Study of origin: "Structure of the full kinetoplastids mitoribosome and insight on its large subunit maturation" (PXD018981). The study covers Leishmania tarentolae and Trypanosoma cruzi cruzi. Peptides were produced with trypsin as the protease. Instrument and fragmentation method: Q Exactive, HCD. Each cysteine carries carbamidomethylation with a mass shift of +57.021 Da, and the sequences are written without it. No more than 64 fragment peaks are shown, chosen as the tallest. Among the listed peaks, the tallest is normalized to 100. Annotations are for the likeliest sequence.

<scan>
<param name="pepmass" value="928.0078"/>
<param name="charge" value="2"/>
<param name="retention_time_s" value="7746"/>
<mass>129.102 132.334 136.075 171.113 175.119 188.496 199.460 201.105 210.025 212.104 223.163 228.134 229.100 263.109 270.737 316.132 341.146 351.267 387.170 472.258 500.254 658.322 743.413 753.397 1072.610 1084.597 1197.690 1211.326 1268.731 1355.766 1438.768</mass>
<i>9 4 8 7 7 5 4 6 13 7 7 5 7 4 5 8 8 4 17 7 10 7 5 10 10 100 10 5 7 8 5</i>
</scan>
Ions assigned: y1 +R at 175.119 | y10 at 1084.597 | y11 +L at 1197.690 | y12 +A at 1268.731 | y13 +S at 1355.766 | b2 +GL at 171.113 | b5 +TPM at 500.254 | b7 +SA at 658.322 | b8-H2O at 753.397 | a5 at 472.258 | PM-CO internal at 201.105 | PM internal at 229.100 | PMS internal at 316.132 | PMSA internal at 387.170
Candidates, best first:
1. GLTPMSALPPESVTLSVR (highly likely, 90%)
Modified residues: none
Matched intensity: 66%
Cleavages seen: 6 of 17
Organism: Leishmania tarentolae
Order not fixed by the main ion series: G1-L2, T3-M5, P9-V17